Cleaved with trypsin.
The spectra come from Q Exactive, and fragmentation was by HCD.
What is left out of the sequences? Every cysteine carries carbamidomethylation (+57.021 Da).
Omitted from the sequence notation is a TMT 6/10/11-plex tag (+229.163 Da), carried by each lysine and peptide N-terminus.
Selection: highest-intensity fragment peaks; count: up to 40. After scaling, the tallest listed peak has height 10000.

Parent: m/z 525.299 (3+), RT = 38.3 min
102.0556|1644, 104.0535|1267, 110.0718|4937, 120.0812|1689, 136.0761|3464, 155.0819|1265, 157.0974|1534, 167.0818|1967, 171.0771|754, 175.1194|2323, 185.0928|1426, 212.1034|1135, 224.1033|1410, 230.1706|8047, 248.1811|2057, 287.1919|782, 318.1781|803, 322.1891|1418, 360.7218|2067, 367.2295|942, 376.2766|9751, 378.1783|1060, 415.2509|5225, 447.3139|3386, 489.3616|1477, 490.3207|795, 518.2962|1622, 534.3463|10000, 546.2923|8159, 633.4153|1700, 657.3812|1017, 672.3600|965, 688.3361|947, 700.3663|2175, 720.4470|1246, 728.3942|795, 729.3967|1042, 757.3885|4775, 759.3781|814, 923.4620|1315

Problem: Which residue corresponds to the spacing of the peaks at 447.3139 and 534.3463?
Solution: The distance between the peaks is 87.0324, which fits the residue mass of serine (S), 87.0320.

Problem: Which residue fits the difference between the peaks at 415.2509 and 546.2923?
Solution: The spacing of 131.0414 matches methionine (M), whose residue mass is 131.0405.

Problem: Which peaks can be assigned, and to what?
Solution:
y1 +K	376.2766
y2 +A	447.3139
y3 +S	534.3463
y4 +V	633.4153
y5 +S	720.4470
b1 +G	287.1919
b2 +Q	415.2509
b3 +M	546.2923
b5 +PG	700.3663
b6 +G	757.3885
b8-H2O	923.4620
a3	518.2962
a6	729.3967
int(PG)	155.0819
int(PS-CO)	157.0974
int(PS-H2O)	167.0818
int(PS)	185.0928
int(PGG)	212.1034
imm(M)	104.0535
intact tag	230.1706

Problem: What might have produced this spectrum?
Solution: {"GQMPGGPSVSAK": 0.99}

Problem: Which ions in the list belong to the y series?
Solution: y1, y2, y3, y4 and y5.

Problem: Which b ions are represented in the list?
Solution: b1, b2, b3, b5 and b6.

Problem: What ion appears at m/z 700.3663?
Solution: The peak at m/z 700.3663 is assigned to b5, which represents the first 5 residues (GQMPG), charge 1+.

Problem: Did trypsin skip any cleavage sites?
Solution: No missed cleavages.